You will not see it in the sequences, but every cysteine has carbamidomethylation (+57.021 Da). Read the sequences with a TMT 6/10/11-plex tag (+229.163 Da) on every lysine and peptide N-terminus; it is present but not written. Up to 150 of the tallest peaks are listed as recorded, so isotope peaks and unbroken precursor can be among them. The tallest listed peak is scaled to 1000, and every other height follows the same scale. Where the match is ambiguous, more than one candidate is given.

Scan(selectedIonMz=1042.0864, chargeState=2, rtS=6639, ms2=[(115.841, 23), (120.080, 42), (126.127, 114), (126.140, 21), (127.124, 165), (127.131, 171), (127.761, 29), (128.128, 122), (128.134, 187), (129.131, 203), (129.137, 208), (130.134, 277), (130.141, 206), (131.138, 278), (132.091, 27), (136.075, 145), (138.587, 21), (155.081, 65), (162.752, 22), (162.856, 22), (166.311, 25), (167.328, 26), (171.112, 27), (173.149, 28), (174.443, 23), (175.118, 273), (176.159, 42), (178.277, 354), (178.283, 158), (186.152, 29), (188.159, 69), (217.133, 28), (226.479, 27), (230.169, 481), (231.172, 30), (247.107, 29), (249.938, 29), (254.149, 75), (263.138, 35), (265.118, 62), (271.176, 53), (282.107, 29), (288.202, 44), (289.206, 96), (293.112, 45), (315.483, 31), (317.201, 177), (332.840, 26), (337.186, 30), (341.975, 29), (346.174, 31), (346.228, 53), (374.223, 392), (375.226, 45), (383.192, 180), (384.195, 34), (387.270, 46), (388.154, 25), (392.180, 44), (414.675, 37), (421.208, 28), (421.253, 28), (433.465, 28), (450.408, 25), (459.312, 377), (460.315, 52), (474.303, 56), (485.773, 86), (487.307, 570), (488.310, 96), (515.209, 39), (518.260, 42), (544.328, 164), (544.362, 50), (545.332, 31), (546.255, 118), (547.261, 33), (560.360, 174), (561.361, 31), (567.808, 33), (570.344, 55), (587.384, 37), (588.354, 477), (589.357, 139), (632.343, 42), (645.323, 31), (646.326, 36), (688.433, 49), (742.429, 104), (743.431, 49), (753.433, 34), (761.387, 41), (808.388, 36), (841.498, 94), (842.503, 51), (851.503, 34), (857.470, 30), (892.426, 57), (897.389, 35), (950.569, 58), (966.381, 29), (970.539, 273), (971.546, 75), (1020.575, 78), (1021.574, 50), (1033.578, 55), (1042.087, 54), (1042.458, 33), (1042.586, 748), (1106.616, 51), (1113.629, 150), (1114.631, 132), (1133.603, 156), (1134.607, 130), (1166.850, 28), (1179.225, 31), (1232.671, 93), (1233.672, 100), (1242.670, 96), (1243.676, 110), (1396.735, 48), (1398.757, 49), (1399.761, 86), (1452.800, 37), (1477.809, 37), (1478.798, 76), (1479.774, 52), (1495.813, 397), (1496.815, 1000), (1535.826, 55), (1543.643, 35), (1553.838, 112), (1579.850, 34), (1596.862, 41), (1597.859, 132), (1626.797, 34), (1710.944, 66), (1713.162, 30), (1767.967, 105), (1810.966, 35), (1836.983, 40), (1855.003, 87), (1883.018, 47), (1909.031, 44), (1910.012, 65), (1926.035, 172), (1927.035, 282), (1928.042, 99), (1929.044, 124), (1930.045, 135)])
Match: SGLTPGVEYVYTISVLR
Certainty: 0.99
Other candidates: -
Modified residues: only the fixed ones; Molecular formula: C93[13C]4H156N21[15N]O28; Calculated mass: 2082.1564 Da; Source protein: Fibronectin (FN1, Q28275); Protein positions: 1105-1121; Specificity: one end was not made by the enzyme
Assigned peaks: 126.127 is reporter ion, 127.124 is reporter ion, 127.131 is reporter ion, 128.128 is reporter ion, 128.134 is reporter ion, 129.131 is reporter ion, 129.137 is reporter ion, 130.134 is reporter ion, 130.141 is reporter ion, 131.138 is reporter ion, 136.075 is Imm-Y, 155.081 is int. PG, 171.112 is int. GL, 175.118 is y1, 230.169 is intact tag, 231.172 is intact tag isotope, 247.107 is int. YT-18, 254.149 is int. PGV, 263.138 is int. YV, 265.118 is int. YT, 271.176 is y2-17, 288.202 is y2, 289.206 is a1, 293.112 is int. EY, 317.201 is b1, 346.228 is a2, 374.223 is b2, 375.226 is b2 isotope, 383.192 is int. PGVE, 384.195 is int. PGVE isotope, 387.270 is y3, 392.180 is int. VEY, 459.312 is a3, 460.315 is a3 isotope, 474.303 is y4, 487.307 is b3, 488.310 is b3 isotope, 546.255 is int. PGVEY, 547.261 is int. PGVEY isotope, 560.360 is a4, 561.361 is a4 isotope, 570.344 is b4-18, 587.384 is y5, 588.354 is b4, 589.357 is b4 isotope, 645.323 is int. PGVEYV, 688.433 is y6, 742.429 is b6, 743.431 is b6 isotope, 841.498 is b7, 842.503 is b7 isotope, 851.503 is y7, 950.569 is y8, 970.539 is b8, 971.546 is b8 isotope, 1033.578 is precursor-17^2, 1042.087 is precursor^2, 1113.629 is y9, 1114.631 is y9 isotope, 1133.603 is b9, 1134.607 is b9 isotope, 1232.671 is b10, 1233.672 is b10 isotope, 1242.670 is y10, 1243.676 is y10 isotope, 1398.757 is y12, 1477.809 is y13-18, 1495.813 is y13, 1596.862 is y14

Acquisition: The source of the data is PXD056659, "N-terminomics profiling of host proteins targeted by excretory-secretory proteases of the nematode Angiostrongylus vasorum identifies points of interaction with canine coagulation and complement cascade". The study's record names Canis lupus familiaris and Angiostrongylus vasorum. Sample conditions: material: serum; health: healthy; tmt channels: Angiostrongylus vasorum ESP-treated and PBS control, 5 dogs each; extract: post-polymer N-terminal peptides (TAILS). The enzyme used for digestion was trypsin. How were the spectra acquired? On Orbitrap Fusion Lumos, using HCD.